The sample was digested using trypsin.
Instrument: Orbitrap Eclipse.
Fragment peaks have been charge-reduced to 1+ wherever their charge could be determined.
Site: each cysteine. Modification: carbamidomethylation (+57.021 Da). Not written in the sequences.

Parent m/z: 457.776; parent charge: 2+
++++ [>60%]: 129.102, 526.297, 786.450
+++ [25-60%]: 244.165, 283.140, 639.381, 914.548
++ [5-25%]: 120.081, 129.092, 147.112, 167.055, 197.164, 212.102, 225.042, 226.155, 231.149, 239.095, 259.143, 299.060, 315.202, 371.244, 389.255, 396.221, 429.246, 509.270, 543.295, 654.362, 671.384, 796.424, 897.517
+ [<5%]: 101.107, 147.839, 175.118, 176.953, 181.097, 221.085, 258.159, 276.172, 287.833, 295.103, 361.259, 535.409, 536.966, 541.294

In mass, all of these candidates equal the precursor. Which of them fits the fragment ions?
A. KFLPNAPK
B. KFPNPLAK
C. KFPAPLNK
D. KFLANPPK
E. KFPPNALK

Result: A, KFLPNAPK. How many b and y ions match? 10 for A, 4 for B, 4 for C, 8 for D and 4 for E.

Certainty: 0.99
Marked peaks: 101.107 (a1); 120.081 (immonium F); 129.102 (y1-H2O); 147.112 (y1); 212.102 (internal-PN); 226.155 (y2-H2O); 244.165 (y2); 258.159 (b2-H2O); 259.143 (b2-NH3); 276.172 (b2); 283.140 (internal-PNA); 315.202 (y3); 361.259 (a3); 371.244 (b3-H2O); 389.255 (b3); 396.221 (internal-LPNA); 429.246 (y4); 509.270 (y5-NH3); 526.297 (y5); 639.381 (y6); 654.362 (b6-NH3); 671.384 (b6); 786.450 (y7); 914.548 (parent)